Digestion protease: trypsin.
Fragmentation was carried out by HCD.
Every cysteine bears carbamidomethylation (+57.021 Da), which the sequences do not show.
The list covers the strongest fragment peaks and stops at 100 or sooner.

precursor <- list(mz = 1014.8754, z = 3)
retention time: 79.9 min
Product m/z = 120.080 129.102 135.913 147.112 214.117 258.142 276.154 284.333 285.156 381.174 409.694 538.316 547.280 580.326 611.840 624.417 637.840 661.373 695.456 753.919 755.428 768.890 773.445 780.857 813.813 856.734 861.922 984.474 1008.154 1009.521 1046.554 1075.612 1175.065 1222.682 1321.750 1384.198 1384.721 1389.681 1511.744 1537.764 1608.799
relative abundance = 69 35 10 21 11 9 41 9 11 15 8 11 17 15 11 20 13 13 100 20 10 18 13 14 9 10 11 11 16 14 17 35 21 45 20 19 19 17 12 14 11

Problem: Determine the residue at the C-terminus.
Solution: Lysine, i.e. K.

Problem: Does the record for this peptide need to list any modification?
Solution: No, nothing to report.

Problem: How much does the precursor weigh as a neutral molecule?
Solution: First m/z − 1.00728, then × 3: 3041.604 Da.

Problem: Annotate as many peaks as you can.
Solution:
F immonium 120.08
y1-H2O+ 129.10
y1+ 147.11
internal VN 214.12
y2-H2O+ 258.14
y2+ 276.15
internal VNA 285.16
internal PPGE 381.17
b10++ 538.32
y4+ 547.28
y9++ 580.33
b11++ 611.84
b5+ 624.42
y10++ 637.84
b12++ 661.37
b6+ 695.46
b14++ 753.92
y6-H2O+ 755.43
y12++ 768.89
y6+ 773.45
y16++ 984.47
y8+ 1046.55
b10+ 1075.61
b11+ 1222.68
b12+ 1321.75
b24++ 1384.20
y11+ 1389.68

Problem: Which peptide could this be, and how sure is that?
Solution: RLLLQAPPGEFVNAFDDLCLLIRDEK
Probability: 99%